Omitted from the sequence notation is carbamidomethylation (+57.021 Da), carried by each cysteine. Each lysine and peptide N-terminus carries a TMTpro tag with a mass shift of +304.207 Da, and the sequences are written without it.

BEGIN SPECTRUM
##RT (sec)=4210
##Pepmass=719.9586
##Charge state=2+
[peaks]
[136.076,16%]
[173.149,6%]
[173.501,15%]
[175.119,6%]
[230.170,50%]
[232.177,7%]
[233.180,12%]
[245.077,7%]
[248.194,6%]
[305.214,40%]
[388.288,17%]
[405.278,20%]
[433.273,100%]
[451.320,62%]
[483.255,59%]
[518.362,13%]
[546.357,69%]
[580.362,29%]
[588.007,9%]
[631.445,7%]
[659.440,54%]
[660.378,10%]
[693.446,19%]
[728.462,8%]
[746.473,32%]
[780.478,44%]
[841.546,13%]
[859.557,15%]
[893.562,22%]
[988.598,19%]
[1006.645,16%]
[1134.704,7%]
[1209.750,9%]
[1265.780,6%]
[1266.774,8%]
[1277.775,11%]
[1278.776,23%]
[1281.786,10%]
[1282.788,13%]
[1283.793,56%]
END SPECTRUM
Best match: QLLSIEK, probability 0.55; or QLLSLEK, probability 0.35; or QLISIEK, probability 0.05
The I/L forms fit the peaks equally well.
Measured neutral mass: 1437.903 Da
Interpreted peaks for the first candidate: tag ion 305.214, a1 405.278, b1 433.273, y1 451.320, a2 518.362, b2 546.357, y2 580.362, a3 631.445, b3 659.440, y3 693.446, b4-H2O 728.462, b4 746.473, y4 780.478, b5-H2O 841.546, b5 859.557, y5 893.562, b6 988.598, y6 1006.645

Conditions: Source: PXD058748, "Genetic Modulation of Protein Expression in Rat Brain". Origin (species): Rattus norvegicus. The sample: material: whole brain. Proteolysis was carried out with trypsin. Acquired on Orbitrap Fusion with HCD.